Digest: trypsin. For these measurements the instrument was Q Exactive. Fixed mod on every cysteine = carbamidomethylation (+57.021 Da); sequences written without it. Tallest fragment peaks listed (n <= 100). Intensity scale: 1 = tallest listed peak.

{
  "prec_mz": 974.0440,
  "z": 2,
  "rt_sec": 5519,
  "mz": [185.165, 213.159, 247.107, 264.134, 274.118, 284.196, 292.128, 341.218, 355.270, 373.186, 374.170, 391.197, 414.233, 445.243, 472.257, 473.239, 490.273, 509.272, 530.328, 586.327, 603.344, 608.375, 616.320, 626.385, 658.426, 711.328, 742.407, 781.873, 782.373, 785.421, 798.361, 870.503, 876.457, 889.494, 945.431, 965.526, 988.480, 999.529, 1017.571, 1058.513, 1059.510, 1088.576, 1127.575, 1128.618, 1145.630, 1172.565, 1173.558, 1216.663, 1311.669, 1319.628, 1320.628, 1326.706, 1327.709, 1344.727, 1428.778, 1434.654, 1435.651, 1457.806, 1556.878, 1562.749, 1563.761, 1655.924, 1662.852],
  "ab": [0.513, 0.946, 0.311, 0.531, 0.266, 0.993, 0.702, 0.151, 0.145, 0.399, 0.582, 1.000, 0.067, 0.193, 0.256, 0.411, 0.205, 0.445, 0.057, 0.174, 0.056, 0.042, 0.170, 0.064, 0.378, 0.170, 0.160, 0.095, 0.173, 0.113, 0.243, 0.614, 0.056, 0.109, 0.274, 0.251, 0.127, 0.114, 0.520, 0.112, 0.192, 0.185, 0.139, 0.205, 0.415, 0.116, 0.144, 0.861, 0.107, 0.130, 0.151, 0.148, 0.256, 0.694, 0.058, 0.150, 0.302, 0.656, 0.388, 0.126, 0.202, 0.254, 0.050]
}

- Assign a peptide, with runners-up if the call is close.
  QYVVLQAQFPDRLLEK
Estimated confidence: 90%
Alternatives: n/a

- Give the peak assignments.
  b3 (391.20), int. VL (213.16), y10 (1216.66), b2 (292.13), y11 (1344.73), y12 (1457.81), y7 (870.50), b3-NH3 (374.17), a2 (264.13), y8 (1017.57), int. VL-CO (185.17), y9 (1145.63), b4-NH3 (473.24), b3-H2O (373.19), y13 (1556.88), y5 (658.43), b2-H2O (274.12), y11-NH3 (1327.71), b4-H2O (472.26), precursor-NH3(2+) (965.53), b5-NH3 (586.33), int. VLQ (341.22), y11-H2O (1326.71), b7-NH3 (785.42), b5 (603.34)

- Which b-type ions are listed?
  b2, b3 and b5.

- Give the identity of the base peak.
  m/z 391.197 is due to b3, that is, the first 3 residues (QYV), charge 1+.

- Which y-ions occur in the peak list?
  y5, y7, y8, y9, y10, y11, y12 and y13.

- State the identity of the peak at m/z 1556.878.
  The peak at m/z 1556.878 is y13: the last 13 residues (VLQAQFPDRLLEK), charge 1+.